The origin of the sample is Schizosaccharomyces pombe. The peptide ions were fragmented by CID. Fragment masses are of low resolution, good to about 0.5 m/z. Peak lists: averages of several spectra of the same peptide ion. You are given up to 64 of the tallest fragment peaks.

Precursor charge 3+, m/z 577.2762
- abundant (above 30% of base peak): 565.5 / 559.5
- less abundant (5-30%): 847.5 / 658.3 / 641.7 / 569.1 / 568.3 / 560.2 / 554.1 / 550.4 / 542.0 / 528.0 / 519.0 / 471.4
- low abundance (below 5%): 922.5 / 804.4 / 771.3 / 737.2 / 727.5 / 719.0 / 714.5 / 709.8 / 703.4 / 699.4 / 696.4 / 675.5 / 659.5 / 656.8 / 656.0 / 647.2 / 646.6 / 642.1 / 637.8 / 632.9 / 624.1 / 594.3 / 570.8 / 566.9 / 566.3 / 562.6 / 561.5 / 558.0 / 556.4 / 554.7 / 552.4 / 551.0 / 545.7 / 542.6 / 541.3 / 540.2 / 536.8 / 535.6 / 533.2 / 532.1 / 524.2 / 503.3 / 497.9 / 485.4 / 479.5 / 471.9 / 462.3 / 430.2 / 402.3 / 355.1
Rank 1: EFGNEVLHEDGTLNR - 99%
Elemental formula: C73H112N22O27
Calculated monoisotopic mass: 1728.8067 Da
Intensity explained: 20%
Backbone bonds with an ion: 5 of 14
From protein: Uncharacterized protein C14G10.01 (SPCC14G10.01, O74414)
Organism: Schizosaccharomyces pombe
Stretches of unproven order: E1-F2, G3-V6, E9-T12, L13-R15
Labelled peaks: 402.3 [y3] | 430.2 [b4-H2O] | 471.4 [y8 2+] | 528.0 [y9 2+] | 560.2 [y5 or b5-NH3] | 568.3 [y10-H2O 2+] | 727.5 [y13 2+] | 804.4 [y7]